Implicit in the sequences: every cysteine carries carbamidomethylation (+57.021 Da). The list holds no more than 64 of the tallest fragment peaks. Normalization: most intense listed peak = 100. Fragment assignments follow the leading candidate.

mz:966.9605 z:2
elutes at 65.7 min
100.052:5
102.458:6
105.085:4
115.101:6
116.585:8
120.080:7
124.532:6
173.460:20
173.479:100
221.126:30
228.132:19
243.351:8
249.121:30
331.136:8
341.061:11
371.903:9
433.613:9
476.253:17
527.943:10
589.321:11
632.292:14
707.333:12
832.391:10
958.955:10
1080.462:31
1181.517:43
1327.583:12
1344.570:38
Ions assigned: 1080.462 y10, 1181.517 y11, 1344.570 y12, 249.121 b2, 476.253 b4, 589.321 b5, 1327.583 y12-NH3, 221.126 a2, 228.132 internal-IN, 120.080 imm. F
Candidate: TFINLYTGNTQEDSTTK (90%)
PTMs: none
Formula: C83H129N21O32
Calculated monoisotopic mass: 1931.9113 Da
Matched intensity: 48%
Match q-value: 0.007
Measured neutral mass: 1931.906 Da

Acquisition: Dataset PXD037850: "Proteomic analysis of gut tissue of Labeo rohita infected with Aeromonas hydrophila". Species of origin: Labeo rohita. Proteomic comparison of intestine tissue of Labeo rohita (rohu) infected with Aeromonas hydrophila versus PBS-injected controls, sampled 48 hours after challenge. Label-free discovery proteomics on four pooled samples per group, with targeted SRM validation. Recorded for this sample: material: intestine tissue; treatment: vehicle (PBS injection); time: 48 hours post infection. Digestion: trypsin. Acquisition details: instrument Orbitrap Fusion, fragmentation HCD.